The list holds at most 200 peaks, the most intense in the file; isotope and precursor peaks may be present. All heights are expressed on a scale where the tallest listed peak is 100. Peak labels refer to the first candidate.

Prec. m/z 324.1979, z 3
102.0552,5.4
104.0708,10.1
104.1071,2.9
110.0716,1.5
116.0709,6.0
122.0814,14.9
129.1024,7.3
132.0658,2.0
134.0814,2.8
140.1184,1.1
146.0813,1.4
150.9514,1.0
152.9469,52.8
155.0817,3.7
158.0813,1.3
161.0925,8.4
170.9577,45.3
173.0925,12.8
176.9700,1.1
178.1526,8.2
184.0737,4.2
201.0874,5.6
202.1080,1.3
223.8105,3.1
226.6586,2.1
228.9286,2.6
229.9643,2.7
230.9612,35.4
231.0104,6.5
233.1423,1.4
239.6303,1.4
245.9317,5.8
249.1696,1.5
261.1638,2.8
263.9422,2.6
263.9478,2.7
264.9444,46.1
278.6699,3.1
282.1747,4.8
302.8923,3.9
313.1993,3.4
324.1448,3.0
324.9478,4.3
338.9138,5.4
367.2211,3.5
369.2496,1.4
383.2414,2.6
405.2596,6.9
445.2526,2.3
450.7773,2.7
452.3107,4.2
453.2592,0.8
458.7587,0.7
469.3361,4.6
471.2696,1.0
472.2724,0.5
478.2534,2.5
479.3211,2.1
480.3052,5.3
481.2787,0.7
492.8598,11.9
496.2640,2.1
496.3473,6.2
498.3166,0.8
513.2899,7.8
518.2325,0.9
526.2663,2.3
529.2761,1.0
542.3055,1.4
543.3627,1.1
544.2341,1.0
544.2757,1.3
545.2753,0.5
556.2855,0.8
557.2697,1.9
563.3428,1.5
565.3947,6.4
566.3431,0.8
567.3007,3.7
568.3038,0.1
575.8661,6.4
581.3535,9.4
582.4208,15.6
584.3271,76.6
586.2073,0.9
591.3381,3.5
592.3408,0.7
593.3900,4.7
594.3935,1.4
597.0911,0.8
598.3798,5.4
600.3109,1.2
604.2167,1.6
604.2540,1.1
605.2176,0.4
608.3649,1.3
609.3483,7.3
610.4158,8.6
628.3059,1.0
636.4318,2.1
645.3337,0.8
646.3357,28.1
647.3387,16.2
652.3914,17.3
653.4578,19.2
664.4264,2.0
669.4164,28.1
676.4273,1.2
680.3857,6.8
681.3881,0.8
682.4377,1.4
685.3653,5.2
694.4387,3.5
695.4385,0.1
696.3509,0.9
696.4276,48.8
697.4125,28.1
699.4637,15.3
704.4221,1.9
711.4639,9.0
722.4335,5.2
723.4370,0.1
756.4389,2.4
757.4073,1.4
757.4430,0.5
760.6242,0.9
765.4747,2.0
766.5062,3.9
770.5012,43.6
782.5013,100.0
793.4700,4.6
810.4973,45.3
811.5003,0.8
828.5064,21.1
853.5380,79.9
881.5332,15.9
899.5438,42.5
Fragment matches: imm E 102.0552 | y2 161.0925 | a2 173.0925 | b2 201.0874 | y4-H2O 369.2496 | internal EARR 513.2899 | y5 543.3627 | b5-NH3 567.3007 | b5-NH3 13C 568.3038 | b5 584.3271 | a6 669.4164 | b6-NH3 680.3857 | b6-NH3 13C 681.3881 | y6-NH3 682.4377 | b6 697.4125 | y6 699.4637 | y7 770.5012 | a7 782.5013 | b7-NH3 793.4700 | b7 810.4973 | b7 13C 811.5003 | a8 853.5380 | b8 881.5332 | y8 899.5438
Proposed peptide: AEARRILAA
Chance of being right: 99%
Formula: C41H75N15O12
Calculated mass: 969.5720 Da
Explained intensity: 45%
Backbone bonds with an ion: 8 of 8
Organism: Homo sapiens

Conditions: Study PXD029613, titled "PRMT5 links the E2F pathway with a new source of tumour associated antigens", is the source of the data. Origin (species): Homo sapiens. Recorded for this sample: strain: HCT116; material: colon cancer cells. A protease was not used on the sample before the peptides were measured. Run on Orbitrap Fusion Lumos.